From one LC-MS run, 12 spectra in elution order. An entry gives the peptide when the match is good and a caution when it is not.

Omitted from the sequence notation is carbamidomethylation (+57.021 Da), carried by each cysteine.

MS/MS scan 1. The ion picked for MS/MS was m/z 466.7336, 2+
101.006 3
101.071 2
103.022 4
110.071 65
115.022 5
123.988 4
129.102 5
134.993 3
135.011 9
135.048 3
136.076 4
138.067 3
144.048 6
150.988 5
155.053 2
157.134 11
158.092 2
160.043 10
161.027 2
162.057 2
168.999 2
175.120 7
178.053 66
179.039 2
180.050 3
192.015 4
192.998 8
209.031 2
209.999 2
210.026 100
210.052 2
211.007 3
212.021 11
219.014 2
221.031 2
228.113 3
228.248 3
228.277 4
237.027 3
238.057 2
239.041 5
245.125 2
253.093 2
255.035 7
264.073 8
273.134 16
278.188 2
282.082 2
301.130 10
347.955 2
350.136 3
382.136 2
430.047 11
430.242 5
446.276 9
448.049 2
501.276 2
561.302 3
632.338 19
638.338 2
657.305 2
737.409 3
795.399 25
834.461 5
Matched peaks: 175.120 y1, 446.276 y4, 561.302 y5, 632.338 y6, 795.399 y7, 301.130 b2, 158.092 y1-NH3, 245.125 y2-NH3, 273.134 a2, 350.136 YAD internal, 110.071 H immonium, 136.076 Y immonium
Candidates:
1. HYADLASR (very likely)
Probably co-isolated: AIEDHPVHAPASR, charge 3, m/z 467.24; its peaks: 430.242 y4, 501.276 y5, 638.338 y6, 737.409 y7, 834.461 y8

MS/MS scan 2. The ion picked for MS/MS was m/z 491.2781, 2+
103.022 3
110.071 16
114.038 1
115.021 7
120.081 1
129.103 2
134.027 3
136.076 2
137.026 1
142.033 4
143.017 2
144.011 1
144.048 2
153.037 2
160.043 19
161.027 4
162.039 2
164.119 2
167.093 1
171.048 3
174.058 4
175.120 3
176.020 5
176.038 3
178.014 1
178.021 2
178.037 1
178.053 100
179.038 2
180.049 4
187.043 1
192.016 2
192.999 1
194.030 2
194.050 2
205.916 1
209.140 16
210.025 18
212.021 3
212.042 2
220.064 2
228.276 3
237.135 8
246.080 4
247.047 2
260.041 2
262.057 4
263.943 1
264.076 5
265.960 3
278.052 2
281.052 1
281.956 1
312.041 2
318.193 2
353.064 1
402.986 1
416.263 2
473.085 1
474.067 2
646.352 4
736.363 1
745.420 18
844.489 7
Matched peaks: 175.120 y1, 416.263 y3, 646.352 y5, 745.420 y6, 844.489 y7, 237.135 b2, 318.193 b3-H2O, 209.140 a2, 110.071 H immonium
Candidates:
1. HVVTEIQR (likely)

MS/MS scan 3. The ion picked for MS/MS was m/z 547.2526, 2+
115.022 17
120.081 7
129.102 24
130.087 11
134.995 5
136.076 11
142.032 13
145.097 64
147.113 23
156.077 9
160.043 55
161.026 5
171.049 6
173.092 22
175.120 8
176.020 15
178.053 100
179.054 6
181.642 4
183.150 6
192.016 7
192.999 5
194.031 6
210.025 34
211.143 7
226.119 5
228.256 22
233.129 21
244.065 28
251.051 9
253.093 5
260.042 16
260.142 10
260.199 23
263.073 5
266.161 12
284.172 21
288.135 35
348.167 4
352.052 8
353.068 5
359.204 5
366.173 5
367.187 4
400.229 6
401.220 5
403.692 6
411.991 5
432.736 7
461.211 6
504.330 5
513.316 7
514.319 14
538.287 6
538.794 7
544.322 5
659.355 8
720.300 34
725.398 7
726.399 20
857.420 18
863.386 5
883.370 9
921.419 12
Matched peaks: 147.113 y1, 284.172 y2, 544.322 y4, 659.355 y5, 403.692 y6²⁺, 921.419 y7, 461.211 y7²⁺, 173.092 b2, 129.102 y1-H2O, 130.087 y1-NH3, 266.161 y2-H2O, 857.420 y7-CH4SO, 145.097 a2, 120.081 F immonium
Candidates:
1. TADM[Oxidation]DFLHK (very likely)

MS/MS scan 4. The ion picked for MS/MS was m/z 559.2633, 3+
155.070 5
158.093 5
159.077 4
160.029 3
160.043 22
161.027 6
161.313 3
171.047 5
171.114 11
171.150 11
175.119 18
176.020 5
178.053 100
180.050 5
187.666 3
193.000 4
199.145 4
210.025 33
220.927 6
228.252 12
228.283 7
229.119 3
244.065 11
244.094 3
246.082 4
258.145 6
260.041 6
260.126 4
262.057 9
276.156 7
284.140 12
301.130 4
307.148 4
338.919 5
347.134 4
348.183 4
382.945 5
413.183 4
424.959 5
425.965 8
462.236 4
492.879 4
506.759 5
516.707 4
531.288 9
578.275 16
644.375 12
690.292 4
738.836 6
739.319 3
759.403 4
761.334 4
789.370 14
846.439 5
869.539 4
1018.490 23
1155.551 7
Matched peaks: no assignments
Candidates: no peptide assigned

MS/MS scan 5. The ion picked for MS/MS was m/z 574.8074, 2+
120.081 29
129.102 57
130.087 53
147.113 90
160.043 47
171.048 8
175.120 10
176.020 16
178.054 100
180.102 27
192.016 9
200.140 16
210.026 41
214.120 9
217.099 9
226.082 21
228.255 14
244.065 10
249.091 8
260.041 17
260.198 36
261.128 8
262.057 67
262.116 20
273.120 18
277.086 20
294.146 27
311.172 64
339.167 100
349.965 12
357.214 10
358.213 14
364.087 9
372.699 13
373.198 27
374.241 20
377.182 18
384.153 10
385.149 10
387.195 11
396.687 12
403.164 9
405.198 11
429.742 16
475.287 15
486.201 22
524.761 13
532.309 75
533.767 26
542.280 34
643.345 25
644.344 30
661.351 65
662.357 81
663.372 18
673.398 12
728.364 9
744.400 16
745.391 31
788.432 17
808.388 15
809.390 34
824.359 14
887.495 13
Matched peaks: 175.120 y1, 673.398 y6, 788.432 y7, 887.495 y8, 262.116 b2, 120.081 F immonium
Candidates:
1. FNVDLEAGKR (toss-up)

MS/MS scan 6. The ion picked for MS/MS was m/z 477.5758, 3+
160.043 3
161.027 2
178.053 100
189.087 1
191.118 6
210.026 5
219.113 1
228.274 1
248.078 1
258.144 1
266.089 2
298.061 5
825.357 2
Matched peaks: 219.113 b2, 258.144 y2-NH3, 191.118 a2
Candidates:
1. AFAEQHMIDIQK (toss-up)

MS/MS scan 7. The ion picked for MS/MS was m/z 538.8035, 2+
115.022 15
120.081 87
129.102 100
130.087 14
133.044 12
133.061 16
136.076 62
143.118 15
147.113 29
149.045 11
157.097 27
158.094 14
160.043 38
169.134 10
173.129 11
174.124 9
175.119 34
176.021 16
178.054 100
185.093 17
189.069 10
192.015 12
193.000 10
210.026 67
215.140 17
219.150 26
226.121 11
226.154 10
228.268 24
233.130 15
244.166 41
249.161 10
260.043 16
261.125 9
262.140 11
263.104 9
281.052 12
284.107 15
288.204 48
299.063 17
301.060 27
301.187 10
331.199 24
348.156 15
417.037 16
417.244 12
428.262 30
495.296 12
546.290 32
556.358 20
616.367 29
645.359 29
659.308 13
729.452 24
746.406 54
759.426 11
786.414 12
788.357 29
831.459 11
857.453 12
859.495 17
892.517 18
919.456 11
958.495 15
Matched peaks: 147.113 y1, 244.166 y2, 331.199 y3, 616.367 y6, 729.452 y7, 892.517 y8, 185.093 b2, 348.156 b3, 746.406 b7, 129.102 y1-H2O, 130.087 y1-NH3, 226.154 y2-H2O, 157.097 a2, 546.290 PYIAT internal, 136.076 Y immonium
Candidates:
1. SPYIATISPK (near certain)
Probably co-isolated: VFFDM[Oxidation]TADDKPVGR, charge 3, m/z 538.59; its peaks: 175.119 y1, 428.262 y4, 556.358 y5, 786.414 y7, 857.453 y8, 958.495 y9

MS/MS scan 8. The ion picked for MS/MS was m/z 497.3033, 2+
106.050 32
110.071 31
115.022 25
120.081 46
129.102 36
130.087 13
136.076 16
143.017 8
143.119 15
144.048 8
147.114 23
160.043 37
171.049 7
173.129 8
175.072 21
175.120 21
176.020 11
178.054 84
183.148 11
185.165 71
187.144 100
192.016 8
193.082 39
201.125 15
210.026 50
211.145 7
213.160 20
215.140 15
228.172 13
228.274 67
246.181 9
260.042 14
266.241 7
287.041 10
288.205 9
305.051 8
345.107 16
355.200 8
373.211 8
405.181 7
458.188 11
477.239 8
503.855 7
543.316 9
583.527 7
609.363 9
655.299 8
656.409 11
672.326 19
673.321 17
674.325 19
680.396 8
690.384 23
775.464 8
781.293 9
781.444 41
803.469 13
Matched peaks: 147.114 y1, 246.181 y2, 609.363 y5, 680.396 y6, 781.444 y7, 213.160 b2, 129.102 y1-H2O, 130.087 y1-NH3, 228.172 y2-H2O, 185.165 a2, 136.076 Y immonium
Candidates:
1. IVTALSYVK (very likely)

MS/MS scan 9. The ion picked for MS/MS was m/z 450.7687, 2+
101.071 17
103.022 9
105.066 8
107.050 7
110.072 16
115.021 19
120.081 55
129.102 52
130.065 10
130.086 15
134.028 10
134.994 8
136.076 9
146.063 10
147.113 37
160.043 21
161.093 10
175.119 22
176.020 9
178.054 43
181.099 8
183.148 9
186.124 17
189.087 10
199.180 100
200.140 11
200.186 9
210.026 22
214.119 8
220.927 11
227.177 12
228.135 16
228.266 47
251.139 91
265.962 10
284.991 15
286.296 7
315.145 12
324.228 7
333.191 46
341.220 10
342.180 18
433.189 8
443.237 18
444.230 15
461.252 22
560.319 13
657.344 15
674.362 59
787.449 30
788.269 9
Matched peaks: 147.113 y1, 333.191 y2, 461.252 y3, 560.319 y4, 674.362 y5, 787.449 y6, 227.177 b2, 341.220 b3, 129.102 y1-H2O, 130.086 y1-NH3, 444.230 y3-NH3, 657.344 y5-NH3, 199.180 a2, 342.180 NVQ internal, 101.071 Q immonium, 200.186 a2+i
Candidates:
1. LLNVQWK (near certain)

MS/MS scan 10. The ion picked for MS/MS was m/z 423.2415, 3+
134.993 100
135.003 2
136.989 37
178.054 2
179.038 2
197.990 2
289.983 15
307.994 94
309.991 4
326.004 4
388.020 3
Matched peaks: no assignments
Candidates: not identified

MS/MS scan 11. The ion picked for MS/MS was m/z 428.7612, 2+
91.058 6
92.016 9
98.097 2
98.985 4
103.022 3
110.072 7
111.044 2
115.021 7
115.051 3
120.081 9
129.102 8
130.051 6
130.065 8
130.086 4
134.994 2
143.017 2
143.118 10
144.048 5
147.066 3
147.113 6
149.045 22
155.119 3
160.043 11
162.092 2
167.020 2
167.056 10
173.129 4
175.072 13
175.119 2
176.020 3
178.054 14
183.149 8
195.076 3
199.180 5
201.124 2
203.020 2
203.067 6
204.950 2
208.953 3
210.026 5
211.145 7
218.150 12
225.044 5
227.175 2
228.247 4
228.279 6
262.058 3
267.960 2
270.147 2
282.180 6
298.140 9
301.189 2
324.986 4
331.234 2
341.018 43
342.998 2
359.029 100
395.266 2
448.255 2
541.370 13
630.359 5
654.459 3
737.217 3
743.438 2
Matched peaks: 147.113 y1, 218.150 y2, 331.234 y3, 541.370 y5, 654.459 y6, 203.067 b2, 129.102 y1-H2O, 130.086 y1-NH3, 201.124 y2-NH3, 298.140 b3-H2O, 175.072 a2
Candidates:
1. DSLLPIAK (likely)

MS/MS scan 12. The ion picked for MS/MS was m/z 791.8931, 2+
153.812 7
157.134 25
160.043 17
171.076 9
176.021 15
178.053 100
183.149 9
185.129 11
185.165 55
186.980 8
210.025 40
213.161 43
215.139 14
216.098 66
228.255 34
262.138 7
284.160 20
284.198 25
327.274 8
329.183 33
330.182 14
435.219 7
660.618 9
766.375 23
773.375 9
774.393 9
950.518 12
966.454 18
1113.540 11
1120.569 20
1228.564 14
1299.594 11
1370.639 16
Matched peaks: 766.375 y7, 966.454 y9, 1113.540 y10, 1228.564 y11, 1299.594 y12, 1370.639 y13, 213.161 b2, 284.198 b3, 185.165 a2
Candidates:
1. VIAADFAEGENAFTK (very likely)

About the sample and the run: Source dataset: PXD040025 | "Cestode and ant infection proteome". Sample organism: Temnothorax nylanderi. The study asks how the cestode Anomotaenia brevis changes its ant intermediate host Temnothorax nylanderi, which lives longer and changes behaviour and colour when infected. Haemolymph proteomes of infected ants and uninfected ants were compared to find parasite-secreted proteins and shifts in host proteins. Peptides were generated by digestion with trypsin. Instrument: Q Exactive HF; fragmentation: HCD.